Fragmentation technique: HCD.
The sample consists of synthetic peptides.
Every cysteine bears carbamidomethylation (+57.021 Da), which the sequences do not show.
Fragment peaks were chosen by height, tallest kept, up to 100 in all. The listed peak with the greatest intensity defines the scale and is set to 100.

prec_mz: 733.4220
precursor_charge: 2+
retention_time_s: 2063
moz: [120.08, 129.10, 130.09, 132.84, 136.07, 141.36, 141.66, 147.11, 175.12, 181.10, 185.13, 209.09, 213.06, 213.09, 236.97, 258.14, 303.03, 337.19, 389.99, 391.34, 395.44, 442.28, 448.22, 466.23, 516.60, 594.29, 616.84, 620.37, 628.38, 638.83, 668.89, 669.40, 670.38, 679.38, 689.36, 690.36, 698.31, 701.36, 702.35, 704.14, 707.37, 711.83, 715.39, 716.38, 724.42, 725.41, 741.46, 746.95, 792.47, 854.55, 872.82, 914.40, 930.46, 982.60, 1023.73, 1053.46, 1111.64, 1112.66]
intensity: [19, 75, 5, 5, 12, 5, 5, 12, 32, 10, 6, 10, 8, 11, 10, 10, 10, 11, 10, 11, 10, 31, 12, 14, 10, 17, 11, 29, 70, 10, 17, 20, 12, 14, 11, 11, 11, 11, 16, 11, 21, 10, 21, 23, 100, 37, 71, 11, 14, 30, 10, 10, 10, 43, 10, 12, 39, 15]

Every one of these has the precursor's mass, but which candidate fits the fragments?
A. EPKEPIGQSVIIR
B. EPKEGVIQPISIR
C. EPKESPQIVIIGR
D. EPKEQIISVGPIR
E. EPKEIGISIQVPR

D
Tally of matched b and y ions: 4 for A, 4 for B, 4 for C, 8 for D and 4 for E.

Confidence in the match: almost certain, 99%
Interpreted peaks: 175.12 (y1), 442.28 (y4), 628.38 (y6), 741.46 (y7), 854.55 (y8), 982.60 (y9), 1111.64 (y10), 620.37 (y11++), 209.09 (b2-H2O), 337.19 (b3-H2O), 466.23 (b4-H2O), 594.29 (b5-H2O), 707.37 (b6-H2O), 724.42 (parent-H2O++), 258.14 (internal KE)